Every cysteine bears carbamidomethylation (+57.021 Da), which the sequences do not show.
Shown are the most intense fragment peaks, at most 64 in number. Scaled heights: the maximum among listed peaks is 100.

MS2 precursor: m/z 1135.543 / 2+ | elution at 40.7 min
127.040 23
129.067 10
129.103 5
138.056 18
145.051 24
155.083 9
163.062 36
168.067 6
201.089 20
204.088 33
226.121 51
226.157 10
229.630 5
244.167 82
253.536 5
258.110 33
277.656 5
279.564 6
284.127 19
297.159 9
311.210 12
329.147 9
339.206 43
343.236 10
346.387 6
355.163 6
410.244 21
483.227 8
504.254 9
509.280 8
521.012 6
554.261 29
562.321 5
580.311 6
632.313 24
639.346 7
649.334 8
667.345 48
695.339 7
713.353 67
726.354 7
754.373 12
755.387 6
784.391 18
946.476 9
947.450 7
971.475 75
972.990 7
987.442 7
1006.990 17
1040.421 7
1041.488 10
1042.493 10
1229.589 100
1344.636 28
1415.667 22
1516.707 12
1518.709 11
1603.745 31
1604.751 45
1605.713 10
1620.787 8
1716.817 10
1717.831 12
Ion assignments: 244.167 y2, 343.236 y3, 632.313 y5, 946.476 y8, 1229.589 y11, 1344.636 y12, 1415.667 y13, 1516.707 y14, 1603.745 y15, 1716.817 y16, 971.475 y19^2, 1006.990 y20^2, 129.067 b2, 258.110 b3, 329.147 b4, 483.227 b6, 554.261 b7, 667.345 b8, 754.373 b9, 1041.488 b12, 129.103 y1-18, 226.157 y2-18, 649.334 b8-18, 1620.787 b18-18, 639.346 a8, 155.083 int. PG, 201.089 int. EA, 226.121 int. APG, 284.127 int. ADP, 297.159 int. APGA, 339.206 int. PGAL, 355.163 int. GEAP, 1042.493 b12 iso1, 1604.751 y15 iso1, 1717.831 y16 iso1
ID: AGEAPGALSTADPADQSVQ(deam)CVPK
Posterior probability: 98%
PTMs: deamidation on Q19; Formula: C94H152N26O37S; Share of listed intensity explained: 68%; Backbone bonds with an ion: 14 of 22; Species: Homo sapiens; Residues whose order the peaks leave open: A1-G2, P5-G6, P13-D15, Q16-V18, Q19-C20, P22-K23

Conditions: The sample was taken from Homo sapiens. Fragmentation type: HCD.